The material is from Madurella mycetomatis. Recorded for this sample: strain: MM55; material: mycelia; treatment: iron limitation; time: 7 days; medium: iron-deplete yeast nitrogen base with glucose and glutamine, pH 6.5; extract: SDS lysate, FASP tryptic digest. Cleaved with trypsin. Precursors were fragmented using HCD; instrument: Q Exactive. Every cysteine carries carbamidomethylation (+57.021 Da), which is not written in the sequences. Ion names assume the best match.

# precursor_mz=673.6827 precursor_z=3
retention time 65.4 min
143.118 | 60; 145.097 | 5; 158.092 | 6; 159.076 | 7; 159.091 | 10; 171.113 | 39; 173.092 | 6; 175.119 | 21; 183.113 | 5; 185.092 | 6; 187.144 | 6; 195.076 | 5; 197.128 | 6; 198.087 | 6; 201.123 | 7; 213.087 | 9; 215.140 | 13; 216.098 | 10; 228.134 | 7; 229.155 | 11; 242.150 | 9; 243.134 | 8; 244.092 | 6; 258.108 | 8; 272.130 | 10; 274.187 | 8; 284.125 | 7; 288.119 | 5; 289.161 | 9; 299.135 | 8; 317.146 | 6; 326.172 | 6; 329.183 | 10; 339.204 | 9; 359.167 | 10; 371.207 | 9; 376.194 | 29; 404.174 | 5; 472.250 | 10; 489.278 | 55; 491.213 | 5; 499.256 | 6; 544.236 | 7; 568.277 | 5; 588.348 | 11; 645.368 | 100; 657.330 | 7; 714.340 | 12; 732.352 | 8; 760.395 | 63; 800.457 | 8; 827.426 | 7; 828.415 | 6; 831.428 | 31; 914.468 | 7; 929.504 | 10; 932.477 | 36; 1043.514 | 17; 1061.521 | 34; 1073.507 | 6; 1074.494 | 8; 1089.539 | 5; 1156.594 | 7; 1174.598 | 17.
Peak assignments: y6 (645.368), y7 (760.395), a2 (143.118), y4 (489.278), b2 (171.113), y9 (932.477), y10 (1061.521), y8 (831.428), y3 (376.194), y1 (175.119), y10-H2O (1043.514), y11 (1174.598), int TL (215.140), b8-H2O (714.340), y5 (588.348), b4 (329.183), int TN (216.098), y3-NH3 (359.167), y4-NH3 (472.250), b3 (242.150), y2 (289.161), b8 (732.352), int IE (243.134), int TNT-H2O (299.135), y9-H2O (914.468), y11-H2O (1156.594), b9-H2O (827.426), int AS (159.076), int LS (201.123), int TL-CO (187.144), int TN-H2O (198.087), y1-NH3 (158.092), int TA (173.092), int TNT (317.146), int TL-H2O (197.128), b6-H2O (499.256), b9-NH3 (828.415), int ADG (244.092), int TAD (288.119), int TA-CO (145.097), int LS-H2O (183.113)
Top candidate: AVASSTNTLIETADGVLSNR - 0.99
Calculated monoisotopic mass: 2018.0280 Da
Share of listed intensity explained: 81%
Cleavages seen: 15 of 19
Source protein: Endocytosis protein end4 (MMYC01_200833, A0A175WHP1)
Protein positions: 915-934
Organism: Madurella mycetomatis
Order not shown by the fragments: A1-V2, S5-T8